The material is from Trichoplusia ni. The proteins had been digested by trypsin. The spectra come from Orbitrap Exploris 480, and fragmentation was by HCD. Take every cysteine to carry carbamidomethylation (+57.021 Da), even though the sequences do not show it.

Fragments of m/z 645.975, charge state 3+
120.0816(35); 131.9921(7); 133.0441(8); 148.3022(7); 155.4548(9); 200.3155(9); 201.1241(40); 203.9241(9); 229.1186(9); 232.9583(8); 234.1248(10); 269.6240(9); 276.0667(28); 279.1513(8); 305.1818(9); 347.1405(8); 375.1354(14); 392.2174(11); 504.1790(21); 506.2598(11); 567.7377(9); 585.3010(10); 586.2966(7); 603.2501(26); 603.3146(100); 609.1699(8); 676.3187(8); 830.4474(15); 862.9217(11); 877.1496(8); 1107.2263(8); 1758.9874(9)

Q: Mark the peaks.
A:
305.1818	y3 +TGK
392.2174	y4 +S
506.2598	y5 +N
603.3146	y6 +P
830.4474	y8 +NL
229.1186	b2 +DI
504.1790	b4 +CD
603.2501	b5 +V
585.3010	y6-H2O
201.1241	a2
276.0667	internal CD
375.1354	internal CDV
120.0816	F immonium
133.0441	C(cam) immonium

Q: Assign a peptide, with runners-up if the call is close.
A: DICDVINFENLPNSTGK - 0.99

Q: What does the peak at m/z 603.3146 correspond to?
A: m/z 603.3146 is identified as y6, representing the last 6 residues (PNSTGK), charge 1+.

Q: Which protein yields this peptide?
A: Zinc finger CCHC domain-containing protein 8 homolog (LOC113491755, A0A7E5V8V2), residues 688 to 704.

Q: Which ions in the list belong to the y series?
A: y3, y4, y5, y6 and y8.